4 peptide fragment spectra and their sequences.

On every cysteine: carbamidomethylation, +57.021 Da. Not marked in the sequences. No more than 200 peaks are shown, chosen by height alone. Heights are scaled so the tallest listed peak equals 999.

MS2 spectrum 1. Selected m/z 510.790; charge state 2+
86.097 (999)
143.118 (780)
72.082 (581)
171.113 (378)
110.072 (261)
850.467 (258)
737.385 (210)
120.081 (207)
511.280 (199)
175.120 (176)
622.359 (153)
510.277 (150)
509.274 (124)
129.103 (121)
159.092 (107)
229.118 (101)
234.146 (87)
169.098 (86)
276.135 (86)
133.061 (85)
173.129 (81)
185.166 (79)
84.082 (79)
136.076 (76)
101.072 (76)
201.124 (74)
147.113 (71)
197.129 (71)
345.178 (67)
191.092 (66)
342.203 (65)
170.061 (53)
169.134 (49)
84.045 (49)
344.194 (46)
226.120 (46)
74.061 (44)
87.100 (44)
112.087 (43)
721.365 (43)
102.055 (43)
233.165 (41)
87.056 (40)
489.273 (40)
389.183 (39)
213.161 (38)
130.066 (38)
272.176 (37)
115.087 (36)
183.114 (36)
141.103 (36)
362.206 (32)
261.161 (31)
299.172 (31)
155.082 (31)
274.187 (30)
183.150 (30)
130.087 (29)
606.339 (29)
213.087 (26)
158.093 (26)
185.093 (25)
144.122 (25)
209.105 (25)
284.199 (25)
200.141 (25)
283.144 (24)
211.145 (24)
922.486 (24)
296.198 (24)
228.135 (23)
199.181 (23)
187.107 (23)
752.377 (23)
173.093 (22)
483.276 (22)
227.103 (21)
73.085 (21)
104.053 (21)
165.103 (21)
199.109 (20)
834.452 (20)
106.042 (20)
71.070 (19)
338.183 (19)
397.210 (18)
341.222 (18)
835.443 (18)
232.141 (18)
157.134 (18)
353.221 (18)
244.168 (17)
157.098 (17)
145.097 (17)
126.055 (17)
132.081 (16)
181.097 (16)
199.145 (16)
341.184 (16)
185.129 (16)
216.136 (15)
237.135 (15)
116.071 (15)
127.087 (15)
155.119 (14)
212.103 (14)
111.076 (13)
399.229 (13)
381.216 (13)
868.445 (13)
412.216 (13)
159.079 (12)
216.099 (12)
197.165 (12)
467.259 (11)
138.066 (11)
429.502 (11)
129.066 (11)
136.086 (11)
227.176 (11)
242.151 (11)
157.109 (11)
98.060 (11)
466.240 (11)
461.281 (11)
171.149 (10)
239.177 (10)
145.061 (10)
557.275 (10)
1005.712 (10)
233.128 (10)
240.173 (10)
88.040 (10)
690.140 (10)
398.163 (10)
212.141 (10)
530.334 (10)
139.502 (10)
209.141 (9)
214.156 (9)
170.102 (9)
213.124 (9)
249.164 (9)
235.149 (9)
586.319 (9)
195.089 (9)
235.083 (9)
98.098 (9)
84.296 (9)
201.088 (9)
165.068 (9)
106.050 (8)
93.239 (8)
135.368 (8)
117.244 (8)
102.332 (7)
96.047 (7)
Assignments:
y1 +K	147.113
y2 +S	234.146
y3 +Q	362.206
y5 +IF	622.359
y6 +D	737.385
y7 +L	850.467
b2 +AV	171.113
b3 +L	284.199
b4 +D	399.229
y1-H2O	129.103
y1-NH3	130.087
y2-H2O	216.136
y3-H2O	344.194
y3-NH3	345.178
b4-H2O	381.216
a2	143.118
int. VL-CO	185.166
int. LD-CO	201.124
int. VL	213.161
int. QS	216.099
int. LD	229.118
int. IF-CO	233.165
int. IF	261.161
int. FQ	276.135
int. LDI	342.203
int. LDIF	489.273
V immonium	72.082
Q-NH3 immonium	84.045
K-NH3 immonium	84.082
L/I immonium	86.097
D immonium	88.040
Q immonium	101.072
F immonium	120.081
V immonium 13C	73.085
L/I immonium 13C	87.100
a2 13C	144.122
y2 13C	235.149
Peptide candidates:
1) AVLDIFQSK	very strong, 99%
Share of listed intensity explained: 58%; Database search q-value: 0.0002; Measured neutral mass: 1019.565 Da; Order not shown by the fragments: A1-V2, I5-F6

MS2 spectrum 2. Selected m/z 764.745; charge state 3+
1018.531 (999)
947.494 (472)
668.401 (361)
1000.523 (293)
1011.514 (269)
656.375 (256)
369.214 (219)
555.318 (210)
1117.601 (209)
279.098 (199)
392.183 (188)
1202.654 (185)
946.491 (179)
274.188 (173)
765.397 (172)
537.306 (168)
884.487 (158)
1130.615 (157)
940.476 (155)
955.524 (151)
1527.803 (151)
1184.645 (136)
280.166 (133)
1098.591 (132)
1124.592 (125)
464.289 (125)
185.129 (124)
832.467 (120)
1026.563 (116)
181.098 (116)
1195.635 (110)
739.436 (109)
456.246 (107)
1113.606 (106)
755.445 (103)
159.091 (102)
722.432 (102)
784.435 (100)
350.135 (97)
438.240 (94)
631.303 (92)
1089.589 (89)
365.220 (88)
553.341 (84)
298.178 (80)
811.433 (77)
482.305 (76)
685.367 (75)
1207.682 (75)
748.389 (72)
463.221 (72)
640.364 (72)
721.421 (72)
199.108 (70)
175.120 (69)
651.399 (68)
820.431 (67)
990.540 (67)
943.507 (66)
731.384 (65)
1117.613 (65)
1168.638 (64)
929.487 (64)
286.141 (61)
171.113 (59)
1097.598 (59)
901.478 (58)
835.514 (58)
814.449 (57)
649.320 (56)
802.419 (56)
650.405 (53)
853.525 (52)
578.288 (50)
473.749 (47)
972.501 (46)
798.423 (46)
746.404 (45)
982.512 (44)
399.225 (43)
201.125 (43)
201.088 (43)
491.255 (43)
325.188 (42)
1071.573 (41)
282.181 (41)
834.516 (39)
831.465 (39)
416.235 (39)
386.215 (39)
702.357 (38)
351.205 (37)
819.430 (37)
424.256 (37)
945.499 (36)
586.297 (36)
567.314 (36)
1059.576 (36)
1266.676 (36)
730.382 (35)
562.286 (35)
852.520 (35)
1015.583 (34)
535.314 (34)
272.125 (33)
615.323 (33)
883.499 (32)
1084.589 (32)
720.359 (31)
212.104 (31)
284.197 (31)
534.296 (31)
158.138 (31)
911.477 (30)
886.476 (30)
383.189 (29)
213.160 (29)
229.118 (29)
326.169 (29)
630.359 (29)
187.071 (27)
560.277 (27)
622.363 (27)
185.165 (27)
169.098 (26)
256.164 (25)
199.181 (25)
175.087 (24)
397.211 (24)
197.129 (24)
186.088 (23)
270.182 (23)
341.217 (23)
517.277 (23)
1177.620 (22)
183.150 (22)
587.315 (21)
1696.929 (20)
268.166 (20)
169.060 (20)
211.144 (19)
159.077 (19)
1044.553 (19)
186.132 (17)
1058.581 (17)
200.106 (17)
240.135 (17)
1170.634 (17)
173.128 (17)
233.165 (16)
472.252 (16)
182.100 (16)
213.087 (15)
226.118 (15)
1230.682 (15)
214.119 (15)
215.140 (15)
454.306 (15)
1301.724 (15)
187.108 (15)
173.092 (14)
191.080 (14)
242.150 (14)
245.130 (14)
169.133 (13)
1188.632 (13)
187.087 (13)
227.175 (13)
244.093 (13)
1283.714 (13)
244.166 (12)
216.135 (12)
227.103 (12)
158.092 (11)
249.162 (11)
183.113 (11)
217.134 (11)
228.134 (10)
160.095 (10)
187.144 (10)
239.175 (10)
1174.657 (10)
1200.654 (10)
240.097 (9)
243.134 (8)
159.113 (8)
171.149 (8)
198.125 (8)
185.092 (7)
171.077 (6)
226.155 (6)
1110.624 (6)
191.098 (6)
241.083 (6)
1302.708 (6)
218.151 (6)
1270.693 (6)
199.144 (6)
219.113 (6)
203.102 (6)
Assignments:
y1 +R	175.120
y2 +V	274.188
y5++ +VAD	280.166
y6 +P	656.375
y7 +V	755.445
y8 +E	884.487
y9 +A	955.524
y10 +A	1026.563
y11 +A	1097.598
y12 +A	1168.638
b2 +QG	186.088
b9	811.433
b10 +E	940.476
b11 +A	1011.514
b12 +I	1124.592
b13 +A	1195.635
b14 +A	1266.676
b2-NH3	169.060
b3-NH3	240.097
b13-H2O	1177.620
a2	158.092
int. AAA	214.119
int. GAL	242.150
int. PVA	268.166
int. AAE	272.125
int. VAD	286.141
int. AEVP	397.211
Peptide candidates:
1) QGALDAIAAEAIAAAAEVPVADVR	strong, 95%
Share of listed intensity explained: 18%; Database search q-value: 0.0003; Measured neutral mass: 2291.213 Da; Order not shown by the fragments: Q1-G2, A3-A9, V20-D22

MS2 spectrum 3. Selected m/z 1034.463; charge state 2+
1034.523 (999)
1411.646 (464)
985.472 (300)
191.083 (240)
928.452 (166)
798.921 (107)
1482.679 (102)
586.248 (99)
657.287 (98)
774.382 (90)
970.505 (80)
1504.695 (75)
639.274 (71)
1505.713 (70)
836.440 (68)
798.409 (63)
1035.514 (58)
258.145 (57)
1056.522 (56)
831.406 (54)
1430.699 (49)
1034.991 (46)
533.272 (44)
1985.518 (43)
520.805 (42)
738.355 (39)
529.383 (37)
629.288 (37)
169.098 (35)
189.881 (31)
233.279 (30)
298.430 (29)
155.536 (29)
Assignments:
y7	533.272
y10 +PGS	774.382
y11 +G	831.406
y12 +P	928.452
y13 +G	985.472
y14 +A	1056.522
y17 +PEE	1411.646
y18 +A	1482.679
b2 +AP	169.098
b7	586.248
b8 +A	657.287
b8-H2O	639.274
a8	629.288
Peptide candidates:
1) APSTGGDAPEEAGPGPGSGSGAGGK	strong, 90%
Share of listed intensity explained: 42%; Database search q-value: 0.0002; Measured neutral mass: 2066.911 Da; Order not shown by the fragments: A1-P2, S3-D7, P9-E11, P16-S18, G19-K25

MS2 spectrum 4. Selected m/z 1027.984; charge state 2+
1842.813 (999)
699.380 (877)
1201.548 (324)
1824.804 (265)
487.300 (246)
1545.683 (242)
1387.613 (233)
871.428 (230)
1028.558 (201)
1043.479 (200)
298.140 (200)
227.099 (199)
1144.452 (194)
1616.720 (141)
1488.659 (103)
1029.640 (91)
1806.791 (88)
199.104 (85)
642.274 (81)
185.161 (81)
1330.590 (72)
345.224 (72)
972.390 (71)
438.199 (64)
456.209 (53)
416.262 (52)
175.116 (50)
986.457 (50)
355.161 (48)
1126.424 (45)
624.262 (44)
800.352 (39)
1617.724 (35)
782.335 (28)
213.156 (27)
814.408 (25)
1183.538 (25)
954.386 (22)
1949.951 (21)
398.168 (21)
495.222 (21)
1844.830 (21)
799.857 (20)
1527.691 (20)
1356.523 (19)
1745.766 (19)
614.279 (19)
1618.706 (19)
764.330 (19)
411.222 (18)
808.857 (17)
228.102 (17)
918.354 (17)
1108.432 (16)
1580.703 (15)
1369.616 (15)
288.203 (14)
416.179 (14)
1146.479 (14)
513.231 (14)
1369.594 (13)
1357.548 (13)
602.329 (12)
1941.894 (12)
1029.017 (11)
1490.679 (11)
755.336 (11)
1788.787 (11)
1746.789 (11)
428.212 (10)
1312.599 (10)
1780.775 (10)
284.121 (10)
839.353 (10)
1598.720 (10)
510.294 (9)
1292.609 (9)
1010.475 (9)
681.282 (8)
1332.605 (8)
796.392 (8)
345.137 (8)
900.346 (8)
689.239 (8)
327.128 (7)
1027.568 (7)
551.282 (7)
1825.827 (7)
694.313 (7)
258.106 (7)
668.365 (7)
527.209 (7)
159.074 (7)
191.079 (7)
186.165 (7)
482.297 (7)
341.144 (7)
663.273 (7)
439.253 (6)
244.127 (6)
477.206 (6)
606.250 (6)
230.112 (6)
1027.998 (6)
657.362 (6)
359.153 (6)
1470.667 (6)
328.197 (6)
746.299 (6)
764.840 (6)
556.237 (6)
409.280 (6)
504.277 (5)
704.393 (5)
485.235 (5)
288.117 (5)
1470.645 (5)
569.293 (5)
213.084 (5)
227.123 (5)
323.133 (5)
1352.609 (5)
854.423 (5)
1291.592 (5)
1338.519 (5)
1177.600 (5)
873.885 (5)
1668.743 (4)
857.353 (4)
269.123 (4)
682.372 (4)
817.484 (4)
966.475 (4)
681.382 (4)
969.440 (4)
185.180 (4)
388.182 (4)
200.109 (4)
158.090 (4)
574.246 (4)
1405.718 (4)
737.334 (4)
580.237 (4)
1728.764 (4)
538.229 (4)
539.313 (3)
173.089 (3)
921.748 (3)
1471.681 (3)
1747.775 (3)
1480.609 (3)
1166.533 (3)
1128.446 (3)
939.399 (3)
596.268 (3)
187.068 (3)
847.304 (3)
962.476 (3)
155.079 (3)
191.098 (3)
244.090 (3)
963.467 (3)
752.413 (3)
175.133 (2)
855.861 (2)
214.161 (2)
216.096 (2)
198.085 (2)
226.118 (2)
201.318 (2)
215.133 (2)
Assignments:
y2 +IR	288.203
y3 +G	345.224
y4 +A	416.262
y5 +A	487.300
y6 +D	602.329
y7 +P	699.380
y8 +D	814.408
y9 +G	871.428
y10 +D	986.457
y11 +G	1043.479
y13 +GT	1201.548
y14 +E	1330.590
y15 +G	1387.613
y15++	694.313
y16 +T	1488.659
y17 +G	1545.683
y18 +A	1616.720
y18++	808.857
y19 +E	1745.766
y20 +P	1842.813
y21 +V	1941.894
b4	439.253
b5 +A	510.294
b7 +GT	668.365
b9 +GE	854.423
y1-NH3	158.090
y3-NH3	328.197
y8-H2O	796.392
y13-H2O	1183.538
y15-H2O	1369.594
y16-H2O	1470.645
y18-H2O	1598.720
y18-H2O++	799.857
y18-NH3++	800.352
y20-H2O	1824.804
b13-H2O	1166.533
a5	482.297
int. AGT	230.112
int. TGE	288.117
int. PEA	298.140
int. PEAG	355.161
int. PEAGT	456.209
int. PEAGTG	513.231
y18 13C	1617.724
Peptide candidates:
1) LVPEAGTGEGTGDGDPDAAGIR	very strong, 99%
Share of listed intensity explained: 68%; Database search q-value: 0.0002; Measured neutral mass: 2053.953 Da; Order not shown by the fragments: G10-T11, I21-R22

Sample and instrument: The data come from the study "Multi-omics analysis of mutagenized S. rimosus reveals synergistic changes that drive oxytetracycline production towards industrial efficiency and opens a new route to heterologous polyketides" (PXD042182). Sample organism: Streptomyces rimosus subsp. rimosus. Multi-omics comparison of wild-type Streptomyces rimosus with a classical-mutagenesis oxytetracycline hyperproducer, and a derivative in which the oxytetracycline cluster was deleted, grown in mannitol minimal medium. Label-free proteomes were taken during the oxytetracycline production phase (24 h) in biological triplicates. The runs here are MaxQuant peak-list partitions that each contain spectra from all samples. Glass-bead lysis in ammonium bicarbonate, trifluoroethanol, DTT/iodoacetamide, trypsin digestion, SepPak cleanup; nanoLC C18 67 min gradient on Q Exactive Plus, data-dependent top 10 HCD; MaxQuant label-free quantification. Digested with trypsin. Where isotope peaks gave a fragment's charge, it was converted to its singly charged m/z.